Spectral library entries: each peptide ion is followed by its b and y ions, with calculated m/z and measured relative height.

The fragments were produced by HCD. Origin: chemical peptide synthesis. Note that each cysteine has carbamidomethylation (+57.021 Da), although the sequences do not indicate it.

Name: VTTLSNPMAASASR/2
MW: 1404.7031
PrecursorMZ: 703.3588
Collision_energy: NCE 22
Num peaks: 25
175.119 1 y1
201.123 7 b2
262.151 1 y2
302.171 6 b3
333.188 2 y3
395.697 2 y8^2
415.255 9 b4
420.220 15 y4
491.257 11 y5
502.287 8 b5
552.777 1 y11^2
562.294 9 y6
603.301 30 y12^2
616.330 20 b6
653.825 8 y13^2
693.335 5 y7
713.383 1 b7
790.388 100 y8
844.423 1 b8
904.431 36 y9
915.460 4 b9
986.498 3 b10
991.463 57 y10
1104.547 12 y11
1205.594 12 y12

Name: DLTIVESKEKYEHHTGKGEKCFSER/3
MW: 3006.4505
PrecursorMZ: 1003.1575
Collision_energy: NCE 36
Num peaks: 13
175.119 22 y1
229.118 67 b2
330.166 100 b3
391.194 13 y3
443.250 23 b4
826.388 24 y6
996.971 32 y16^2
1012.452 36 y8
1061.492 19 y17^2
1169.056 39 y19^2
1197.568 38 y10
1233.577 34 y20^2
1298.616 24 y11

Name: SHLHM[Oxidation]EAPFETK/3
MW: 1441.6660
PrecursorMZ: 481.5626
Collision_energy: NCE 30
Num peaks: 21
147.113 40 y1
225.098 43 b2
238.124 14 b4^2
248.160 48 y2
311.166 29 y5^2
311.642 28 b5^2
338.182 15 b3
346.684 3 y6^2
376.163 82 b6^2
377.203 10 y3
411.682 51 b7^2
475.241 37 b4
524.271 12 y4
598.264 13 b10^2
609.795 6 y10^2
621.324 100 y5
692.361 16 y6
751.319 11 b6
821.404 6 y7
822.356 21 b7
968.439 3 y8

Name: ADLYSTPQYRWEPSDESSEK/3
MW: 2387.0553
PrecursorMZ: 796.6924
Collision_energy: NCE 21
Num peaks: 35
147.113 1 y1
187.071 6 b2
300.155 39 b3
363.187 1 y3
439.691 7 y8^2
450.219 1 y4
463.219 14 b4
550.251 6 b5
579.262 2 y5
597.251 1 y10^2
598.291 1 b10^2
651.298 5 b6
675.302 3 y11^2
691.330 2 b11^2
694.289 1 y6
755.852 8 b12^2
756.834 5 y12^2
781.321 1 y7
820.863 1 y13^2
847.894 1 b14^2
869.389 71 y14^2
876.410 1 b8
878.374 16 y8
919.913 29 y15^2
963.429 100 y16^2
1007.416 1 y9
1039.473 1 b9
1044.961 50 y17^2
1101.503 7 y18^2
1159.016 1 y19^2
1193.496 1 y10
1195.574 1 b10
1381.654 1 b11
1510.696 1 b12
1512.660 1 y12

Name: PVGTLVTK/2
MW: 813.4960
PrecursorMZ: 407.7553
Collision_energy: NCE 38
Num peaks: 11
147.113 50 y1
197.128 27 b2
248.160 81 y2
254.150 100 b3
347.229 33 y3
355.198 25 b4
460.313 9 y4
468.282 11 b5
561.361 5 y5
618.382 38 y6
717.451 25 y7

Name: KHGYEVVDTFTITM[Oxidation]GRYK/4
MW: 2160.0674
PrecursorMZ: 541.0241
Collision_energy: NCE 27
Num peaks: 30
147.113 2 y1
266.161 2 b2
308.148 5 b5^2
357.682 25 b6^2
378.199 2 y9^3
386.195 7 y6^2
407.216 14 b7^2
411.881 2 y10^3
442.737 7 y7^2
464.730 12 b8^2
486.246 2 b4
493.260 20 y8^2
515.254 2 b9^2
516.269 2 y13^3
523.299 5 y4
566.795 27 y9^2
615.289 19 b5
617.318 37 y10^2
639.312 4 b11^2
670.334 6 y5
674.832 100 y11^2
678.331 2 y17^3
714.357 46 b6
724.366 45 y12^2
771.382 15 y6
773.900 7 y13^2
813.425 6 b7
884.466 5 y7
928.452 2 b8
985.514 5 y8

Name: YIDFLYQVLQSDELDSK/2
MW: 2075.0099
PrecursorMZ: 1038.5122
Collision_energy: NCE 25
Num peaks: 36
147.113 5 y1
234.145 25 y2
277.155 19 b2
349.172 28 y3
392.182 48 b3
462.256 15 y4
539.250 67 b4
591.298 14 y5
631.317 1 y11^2
652.334 46 b5
706.325 17 y6
712.849 3 y12^2
769.391 2 y13^2
793.357 62 y7
815.397 24 b6
842.925 3 y14^2
900.439 4 y15^2
921.416 57 y8
943.456 20 b7
956.981 1 y16^2
1034.500 100 y9
1042.524 40 b8
1133.568 56 y10
1155.609 15 b9
1261.627 56 y11
1283.667 8 b10
1370.699 3 b11
1424.690 79 y12
1485.726 1 b12
1537.774 18 y13
1614.769 2 b13
1684.843 5 y14
1727.853 2 b14
1799.870 9 y15
1842.880 2 b15
1929.912 1 b16

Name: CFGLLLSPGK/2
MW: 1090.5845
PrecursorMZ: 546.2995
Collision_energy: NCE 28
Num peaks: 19
147.113 4 y1
204.134 5 y2
301.187 67 y3
307.697 1 y6^2
308.106 33 b2
364.239 1 y7^2
365.128 43 b3
388.219 45 y4
466.284 2 y9^2
478.212 17 b4
501.303 28 y5
591.296 10 b5
614.387 45 y6
704.380 5 b6
727.471 13 y7
784.493 100 y8
791.412 3 b7
888.465 1 b8
931.561 11 y9

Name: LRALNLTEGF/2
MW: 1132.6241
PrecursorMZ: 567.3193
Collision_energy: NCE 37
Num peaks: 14
166.086 100 y1
223.108 54 y2
270.192 6 b2
284.682 4 b5^2
341.224 5 b6^2
341.230 5 b3
352.150 2 y3
391.748 4 b7^2
454.314 10 b4
568.357 66 b5
681.441 31 b6
782.488 24 b7
911.531 37 b8
968.552 23 b9

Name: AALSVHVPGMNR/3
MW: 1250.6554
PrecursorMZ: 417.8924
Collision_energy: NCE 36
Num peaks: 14
143.081 12 b2
175.119 12 y1
256.166 1 b3
287.642 3 y5^2
289.162 1 y2
405.706 2 y7^2
420.202 2 y3
477.224 8 y4
574.277 100 y5
579.325 1 b6
673.345 21 y6
810.404 11 y7
909.472 2 y8
996.504 1 y9

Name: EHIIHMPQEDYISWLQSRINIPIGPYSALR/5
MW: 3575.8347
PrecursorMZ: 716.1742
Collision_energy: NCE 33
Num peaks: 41
175.119 13 y1
247.142 1 b4^2
267.109 12 b2
288.203 4 y2
305.171 1 y5^2
315.672 2 b5^2
353.698 42 y6^2
359.240 8 y3
380.193 11 b3
381.192 2 b6^2
382.208 24 y7^2
446.272 38 y4
487.277 24 y9^2
493.277 8 b4
493.747 5 b8^2
558.269 5 b9^2
609.336 36 y5
615.782 37 b10^2
630.336 8 b5
697.314 35 b11^2
706.388 44 y6
753.856 13 b12^2
755.369 13 b18^3
761.376 14 b6
763.410 100 y7
778.949 3 y14^2
797.372 13 b13^2
831.078 3 b20^3
842.978 14 y15^2
876.494 18 y8
890.412 3 b14^2
899.520 9 y16^2
946.954 2 b15^2
973.547 19 y9
992.560 3 y17^2
1189.092 3 b19^2
1230.557 4 b10
1246.113 14 b20^2
1302.655 4 b21^2
1393.620 3 b11
1506.705 3 b12